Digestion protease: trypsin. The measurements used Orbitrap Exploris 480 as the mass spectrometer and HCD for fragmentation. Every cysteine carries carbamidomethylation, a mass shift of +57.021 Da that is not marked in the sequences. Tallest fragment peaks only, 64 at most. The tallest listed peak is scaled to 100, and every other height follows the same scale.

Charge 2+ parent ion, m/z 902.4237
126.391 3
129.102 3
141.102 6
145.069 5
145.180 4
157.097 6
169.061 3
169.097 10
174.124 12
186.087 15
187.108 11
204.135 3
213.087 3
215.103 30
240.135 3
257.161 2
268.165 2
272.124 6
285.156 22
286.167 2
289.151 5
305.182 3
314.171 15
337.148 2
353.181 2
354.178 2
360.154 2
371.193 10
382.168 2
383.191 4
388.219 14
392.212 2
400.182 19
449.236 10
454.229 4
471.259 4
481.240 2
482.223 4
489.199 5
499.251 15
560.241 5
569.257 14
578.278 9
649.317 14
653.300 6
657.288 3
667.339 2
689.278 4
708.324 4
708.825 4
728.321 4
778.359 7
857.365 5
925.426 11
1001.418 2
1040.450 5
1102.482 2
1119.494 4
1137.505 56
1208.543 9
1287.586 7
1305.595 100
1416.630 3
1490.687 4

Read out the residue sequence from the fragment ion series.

From precursor m/z 902.4237 and charge 2+, the neutral mass comes to 1802.833 Da.

y-ion ladder, read starting at the C-terminus, from H2O plus a proton (19.018):
y2 204.135: +185.117 = a mass that would fit G + K
y3 305.182: +101.047 = T
y4 392.212: +87.030 = S
y5 449.236: +57.024 = G
y6 578.278: +129.042 = E
y7 649.317: +71.039 = A
y8 778.359: +129.042 = E
y9 925.426: +147.067 = F
y10 1040.450: +115.024 = D
y11 1137.505: +97.055 = P
y12 1208.543: +71.038 = A
y13 1305.595: +97.052 = P
y15 1490.687: +185.092 = a mass that would fit A + N, or G + Q
Difference between MH+ and the last y ion: 313.15 = residues left unassigned

b series (read from the N-terminus; start 1.007, a proton):
b2 215.103: +214.096 = a mass that would fit D + V
b3 314.171: +99.068 = V
b4 371.193: +57.022 = G
b5 499.251: +128.058 = Q
b7 667.339: +168.088 = a mass that would fit A + P

That gives [gap 214.096]VGQPAPDFEAEGST[gap 185.117]; these steps do not settle the rest.

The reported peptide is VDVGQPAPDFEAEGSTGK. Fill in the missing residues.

Gap 214.096 -> VD (214.095)
Gap 185.117 -> GK (185.116)
Total: 1802.832 Da calculated, 1802.833 Da from the precursor.

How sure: 0.99
Identified fragments: 204.135 y2 | 305.182 y3 | 392.212 y4 | 449.236 y5 | 578.278 y6 | 649.317 y7 | 778.359 y8 | 925.426 y9 | 1040.450 y10 | 1137.505 y11 | 569.257 y11++ | 1208.543 y12 | 1305.595 y13 | 653.300 y13++ | 1490.687 y15 | 215.103 b2 | 314.171 b3 | 371.193 b4 | 499.251 b5 | 667.339 b7 | 129.102 y1-H2O | 1119.494 y11-H2O | 1287.586 y13-H2O | 1416.630 y14-NH3 | 708.324 y14-H2O++ | 353.181 b4-H2O | 481.240 b5-H2O | 482.223 b5-NH3 | 187.108 a2 | 471.259 a5 | 141.102 internal PA-CO | 157.097 internal VG | 169.097 internal PA | 186.087 internal GQ | 213.087 internal PD | 272.124 internal DVG | 285.156 internal VGQ | 354.178 internal GQPA | 360.154 internal PDF | 400.182 internal DVGQ | 489.199 internal PDFE | 657.288 internal PAPDFE | 689.278 internal PDFEAE | 708.825 y14-H2O++ M+1